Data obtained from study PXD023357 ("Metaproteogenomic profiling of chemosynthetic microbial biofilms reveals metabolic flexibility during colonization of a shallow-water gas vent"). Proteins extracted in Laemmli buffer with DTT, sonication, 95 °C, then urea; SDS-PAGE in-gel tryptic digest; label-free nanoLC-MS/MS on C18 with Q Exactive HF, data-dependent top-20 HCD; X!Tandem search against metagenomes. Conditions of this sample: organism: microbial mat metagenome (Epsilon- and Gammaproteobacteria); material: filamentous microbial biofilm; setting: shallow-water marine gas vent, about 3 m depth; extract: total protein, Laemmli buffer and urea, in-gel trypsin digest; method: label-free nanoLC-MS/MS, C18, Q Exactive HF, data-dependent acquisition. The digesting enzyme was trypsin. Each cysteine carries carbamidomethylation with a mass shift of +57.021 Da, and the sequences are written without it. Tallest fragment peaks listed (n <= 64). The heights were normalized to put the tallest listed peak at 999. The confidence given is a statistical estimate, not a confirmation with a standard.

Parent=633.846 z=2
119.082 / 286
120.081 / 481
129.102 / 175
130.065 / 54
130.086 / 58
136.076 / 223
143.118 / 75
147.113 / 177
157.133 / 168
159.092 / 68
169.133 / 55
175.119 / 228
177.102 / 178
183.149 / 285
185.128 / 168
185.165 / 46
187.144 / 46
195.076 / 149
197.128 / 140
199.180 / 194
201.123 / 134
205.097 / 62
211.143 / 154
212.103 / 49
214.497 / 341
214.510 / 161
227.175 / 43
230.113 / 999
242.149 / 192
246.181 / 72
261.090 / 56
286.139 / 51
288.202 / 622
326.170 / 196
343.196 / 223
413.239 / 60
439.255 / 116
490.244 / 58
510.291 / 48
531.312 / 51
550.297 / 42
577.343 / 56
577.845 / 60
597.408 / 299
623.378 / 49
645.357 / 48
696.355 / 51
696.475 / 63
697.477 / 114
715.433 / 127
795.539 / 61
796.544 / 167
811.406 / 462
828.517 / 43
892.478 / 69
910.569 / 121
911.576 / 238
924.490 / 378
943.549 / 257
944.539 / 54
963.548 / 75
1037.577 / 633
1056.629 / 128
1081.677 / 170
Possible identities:
- TQLINFFDIR [99%]
Order not fixed by the main ion series: T1-Q2, N5-F6, F7-D8
Fragment ions:
119.082 / 286 [unassigned]
120.081 / 481 [imm. F]
129.102 / 175 [unassigned]
130.065 / 54 [unassigned]
130.086 / 58 [unassigned]
136.076 / 223 [unassigned]
143.118 / 75 [unassigned]
147.113 / 177 [unassigned]
157.133 / 168 [unassigned]
159.092 / 68 [unassigned]
169.133 / 55 [unassigned]
175.119 / 228 [y1]
177.102 / 178 [unassigned]
183.149 / 285 [unassigned]
185.128 / 168 [unassigned]
185.165 / 46 [unassigned]
187.144 / 46 [unassigned]
195.076 / 149 [unassigned]
197.128 / 140 [unassigned]
199.180 / 194 [int LI-CO]
201.123 / 134 [unassigned]
205.097 / 62 [unassigned]
211.143 / 154 [unassigned]
212.103 / 49 [b2-H2O]
214.497 / 341 [unassigned]
214.510 / 161 [unassigned]
227.175 / 43 [int LI]
230.113 / 999 [b2]
242.149 / 192 [int QL]
246.181 / 72 [unassigned]
261.090 / 56 [unassigned]
286.139 / 51 [unassigned]
288.202 / 622 [y2]
326.170 / 196 [b3-NH3]
343.196 / 223 [b3]
413.239 / 60 [unassigned]
439.255 / 116 [b4-NH3]
490.244 / 58 [unassigned]
510.291 / 48 [y8-H2O 2+]
531.312 / 51 [unassigned]
550.297 / 42 [y4]
577.343 / 56 [unassigned]
577.845 / 60 [unassigned]
597.408 / 299 [unassigned]
623.378 / 49 [unassigned]
645.357 / 48 [unassigned]
696.355 / 51 [unassigned]
696.475 / 63 [unassigned]
697.477 / 114 [unassigned]
715.433 / 127 [unassigned]
795.539 / 61 [unassigned]
796.544 / 167 [unassigned]
811.406 / 462 [y6]
828.517 / 43 [unassigned]
892.478 / 69 [unassigned]
910.569 / 121 [unassigned]
911.576 / 238 [unassigned]
924.490 / 378 [y7]
943.549 / 257 [unassigned]
944.539 / 54 [unassigned]
963.548 / 75 [unassigned]
1037.577 / 633 [y8]
1056.629 / 128 [unassigned]
1081.677 / 170 [unassigned]